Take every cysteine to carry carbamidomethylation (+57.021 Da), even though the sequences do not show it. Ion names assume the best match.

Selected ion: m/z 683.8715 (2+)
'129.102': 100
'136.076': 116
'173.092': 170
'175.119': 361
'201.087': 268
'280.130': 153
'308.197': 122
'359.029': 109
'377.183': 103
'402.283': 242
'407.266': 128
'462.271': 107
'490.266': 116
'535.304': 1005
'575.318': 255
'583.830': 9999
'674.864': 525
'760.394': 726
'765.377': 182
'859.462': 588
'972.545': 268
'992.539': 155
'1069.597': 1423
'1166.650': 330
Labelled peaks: 175.119 -> y1, 402.283 -> y3, 760.394 -> y6, 859.462 -> y7, 972.545 -> y8, 1069.597 -> y9, 535.304 -> y9++, 1166.650 -> y10, 583.830 -> y10++, 201.087 -> b2, 575.318 -> y10-NH3++, 280.130 -> b3-H2O, 377.183 -> b4-H2O, 490.266 -> b5-H2O, 173.092 -> a2, 674.864 -> p-H2O++, 308.197 -> internal-PPL, 407.266 -> internal-PPLV
Proposed peptide: EAPPLVNEDVKR
How sure: 0.99
Modifications: none
Formula: C59H99N17O20
Calculated mass: 1365.7252 Da
Share of listed intensity explained: 96%
Source protein: Dolichyl-diphosphooligosaccharide--protein glycosyltransferase subunit 1 (Rpn1, G3HID0)
Position in protein: 29-40
Protein's organism: Cricetulus griseus
Specificity: one end was not made by the enzyme
Stretches of unproven order: E1-A2, N7-D9, V10-K11

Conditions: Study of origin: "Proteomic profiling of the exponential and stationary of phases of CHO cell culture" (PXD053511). Species: Cricetulus griseus. Conditions of this sample: strain: CHO-K1GS (non-antibody producing); material: cell pellet; medium: CD FortiCHO with 4 mM L-glutamine; treatment: cycloheximide before harvest; dose: 100 µg/ml for 5 min; time: 96 h (exponential phase). The digest was prepared with trypsin. Acquisition: HCD on Orbitrap Eclipse.